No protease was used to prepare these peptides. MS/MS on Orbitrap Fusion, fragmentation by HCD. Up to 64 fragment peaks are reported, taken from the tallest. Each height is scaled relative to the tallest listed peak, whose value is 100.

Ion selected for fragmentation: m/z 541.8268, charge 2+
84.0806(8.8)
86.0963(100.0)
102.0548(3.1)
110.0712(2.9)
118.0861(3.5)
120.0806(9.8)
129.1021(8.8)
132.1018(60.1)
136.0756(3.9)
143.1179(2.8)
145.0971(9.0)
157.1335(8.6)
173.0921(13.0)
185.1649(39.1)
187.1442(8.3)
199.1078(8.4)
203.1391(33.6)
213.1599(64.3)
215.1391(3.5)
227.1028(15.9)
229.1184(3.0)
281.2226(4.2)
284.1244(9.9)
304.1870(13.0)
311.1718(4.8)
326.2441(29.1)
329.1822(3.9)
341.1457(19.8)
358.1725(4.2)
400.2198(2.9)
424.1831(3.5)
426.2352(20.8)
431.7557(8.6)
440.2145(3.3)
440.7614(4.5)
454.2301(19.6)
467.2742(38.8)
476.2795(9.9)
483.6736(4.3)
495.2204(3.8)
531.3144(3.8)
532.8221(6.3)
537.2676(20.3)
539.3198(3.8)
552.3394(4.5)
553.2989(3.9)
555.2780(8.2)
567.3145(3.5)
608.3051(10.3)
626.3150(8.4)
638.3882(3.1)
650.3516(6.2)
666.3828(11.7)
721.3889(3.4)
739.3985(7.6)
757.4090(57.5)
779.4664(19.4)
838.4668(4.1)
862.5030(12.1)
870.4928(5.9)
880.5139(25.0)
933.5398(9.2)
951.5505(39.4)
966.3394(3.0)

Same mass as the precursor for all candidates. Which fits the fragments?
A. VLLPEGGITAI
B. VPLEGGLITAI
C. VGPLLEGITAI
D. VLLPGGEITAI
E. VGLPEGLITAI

VLLPEGGITAI, option A. Number of matched b and y ions: 13 for A, 8 for B, 7 for C, 11 for D and 8 for E.

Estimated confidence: firm
Ion assignments: 86.10 (L/I immonium), 102.05 (E immonium), 132.10 (y1), 145.10 (int(TA-28)), 173.09 (int(TA)), 185.16 (a2), 187.14 (int(IT-28)), 199.11 (int(PE-28)), 203.14 (y2), 213.16 (b2), 215.14 (int(IT)), 227.10 (int(PE)), 284.12 (int(PEG)), 304.19 (y3), 326.24 (b3), 329.18 (int(GGIT)), 341.15 (int(PEGG)), 454.23 (int(PEGGI)), 531.31 (y6), 532.82 (p-18^2), 552.34 (b5), 555.28 (int(PEGGIT)), 638.39 (a7), 666.38 (b7), 739.40 (y8-18), 757.41 (y8), 779.47 (b8), 862.50 (b9-18), 870.49 (y9), 880.51 (b9), 933.54 (b10-18), 951.55 (b10)